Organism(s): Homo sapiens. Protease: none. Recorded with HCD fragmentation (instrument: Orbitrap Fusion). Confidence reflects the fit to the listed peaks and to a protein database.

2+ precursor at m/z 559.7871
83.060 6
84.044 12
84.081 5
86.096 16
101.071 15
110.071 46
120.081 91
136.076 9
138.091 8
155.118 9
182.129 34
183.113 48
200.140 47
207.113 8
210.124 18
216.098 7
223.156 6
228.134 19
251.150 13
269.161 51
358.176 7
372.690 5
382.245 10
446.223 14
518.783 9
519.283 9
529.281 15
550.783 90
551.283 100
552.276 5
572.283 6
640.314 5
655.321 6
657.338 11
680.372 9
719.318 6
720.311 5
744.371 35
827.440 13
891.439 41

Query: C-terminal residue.
Leucine or isoleucine (L/I)

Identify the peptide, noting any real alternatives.
QVFSQM[+15.9949]IHL (prob. 0.99)

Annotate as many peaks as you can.
269.161 → y2 +HL
382.245 → y3 +I
529.281 → y4 +M[+15.9949]
657.338 → y5 +Q
744.371 → y6 +S
372.690 → y6++
891.439 → y7 +F
446.223 → y7++
228.134 → b2 +QV
251.150 → y2-H2O
640.314 → y5-NH3
680.372 → y6-CH4SO
827.440 → y7-CH4SO
210.124 → b2-H2O
358.176 → b3-NH3
572.283 → b5-H2O
719.318 → b6-H2O
101.071 → a1
200.140 → a2
550.783 → p-H2O++
216.098 → SQ internal
84.044 → imm. Q-NH3
86.096 → imm. L/I
110.071 → imm. H
120.081 → imm. F
551.283 → p-H2O++ iso1

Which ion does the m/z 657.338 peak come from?
The peak at m/z 657.338 is assigned to y5, which represents the last 5 residues (QMIHL), charge 1+.

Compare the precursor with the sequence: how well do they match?
The error is +0.6 ppm relative to the theoretical m/z of 559.7868.